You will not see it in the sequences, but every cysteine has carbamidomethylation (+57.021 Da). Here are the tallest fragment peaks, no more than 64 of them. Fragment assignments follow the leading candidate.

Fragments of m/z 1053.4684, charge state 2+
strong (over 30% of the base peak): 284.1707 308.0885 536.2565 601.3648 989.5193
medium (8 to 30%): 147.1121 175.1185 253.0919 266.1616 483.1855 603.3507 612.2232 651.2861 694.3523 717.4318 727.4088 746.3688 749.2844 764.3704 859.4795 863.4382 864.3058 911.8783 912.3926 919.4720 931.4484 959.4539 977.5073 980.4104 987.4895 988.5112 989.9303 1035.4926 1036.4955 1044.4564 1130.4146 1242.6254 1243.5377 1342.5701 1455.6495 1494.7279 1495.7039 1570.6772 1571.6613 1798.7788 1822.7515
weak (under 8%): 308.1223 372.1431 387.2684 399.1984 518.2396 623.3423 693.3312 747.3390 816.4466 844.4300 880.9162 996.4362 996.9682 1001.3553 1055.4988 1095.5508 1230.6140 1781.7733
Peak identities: 147.1121 (y1 +K), 284.1707 (y2 +H), 399.1984 (y3 +D), 536.2565 (y4 +H), 651.2861 (y5 +D), 764.3704 (y6 +L), 863.4382 (y7 +V), 1242.6254 (y10 +HEI), 1494.7279 (y12 +HD), 880.9162 (y14(2+) +HE), 931.4484 (y15(2+) +T), 483.1855 (b4), 612.2232 (b5 +E), 749.2844 (b6 +H), 864.3058 (b7 +D), 1001.3553 (b8 +H), 1130.4146 (b9 +E), 1342.5701 (b11 +IV), 1455.6495 (b12 +L), 1570.6772 (b13 +D), 1822.7515 (b15 +HD), 911.8783 (b15(2+)), 980.4104 (b16(2+) +H), 266.1616 (y2-18), 518.2396 (y4-18), 746.3688 (y6-18), 747.3390 (y6-17), 1044.4564 (precursor-18(2+)), 253.0919 (int. HD)
Peptide: DETHEHDHEIVLDHDHK
Match probability: 0.99
Mods: none
Precursor mass error: +1.1 ppm
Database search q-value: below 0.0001
Neutral mass: 2104.922 Da

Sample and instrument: This one is from Danio rerio. Conditions of this sample: material: whole brain homogenate. Peptides were produced with trypsin as the protease. Spectrometer: Q Exactive.